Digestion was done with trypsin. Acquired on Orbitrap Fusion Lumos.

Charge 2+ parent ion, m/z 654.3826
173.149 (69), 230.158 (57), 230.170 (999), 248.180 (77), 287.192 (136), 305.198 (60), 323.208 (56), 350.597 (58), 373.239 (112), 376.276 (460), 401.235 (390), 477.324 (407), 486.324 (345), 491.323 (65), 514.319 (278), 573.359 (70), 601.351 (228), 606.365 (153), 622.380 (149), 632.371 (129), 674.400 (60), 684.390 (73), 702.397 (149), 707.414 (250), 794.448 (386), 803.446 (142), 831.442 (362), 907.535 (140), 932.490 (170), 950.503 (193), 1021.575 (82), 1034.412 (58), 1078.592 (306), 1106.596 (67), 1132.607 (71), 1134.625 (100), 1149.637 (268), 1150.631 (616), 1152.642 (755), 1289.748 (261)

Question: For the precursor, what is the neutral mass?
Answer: That works out to 1306.751 Da: (m/z − 1.00728) × 2.

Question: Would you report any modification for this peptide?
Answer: Yes, this peptide carries a TMT 6/10/11-plex tag on the N-terminus and a TMT 6/10/11-plex tag on K8.

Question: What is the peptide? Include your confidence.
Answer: [+229.1629]-GNLSTETK[+229.1629]
Probability: 99%

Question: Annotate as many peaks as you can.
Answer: 376.276 [y1], 477.324 [y2], 606.365 [y3], 707.414 [y4], 794.448 [y5], 907.535 [y6], 1021.575 [y7], 287.192 [b1], 401.235 [b2], 514.319 [b3], 601.351 [b4], 702.397 [b5], 831.442 [b6], 932.490 [b7], 684.390 [b5-H2O], 373.239 [a2], 486.324 [a3], 573.359 [a4], 674.400 [a5], 803.446 [a6], 230.170 [intact tag]

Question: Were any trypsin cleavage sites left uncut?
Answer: No missed cleavages.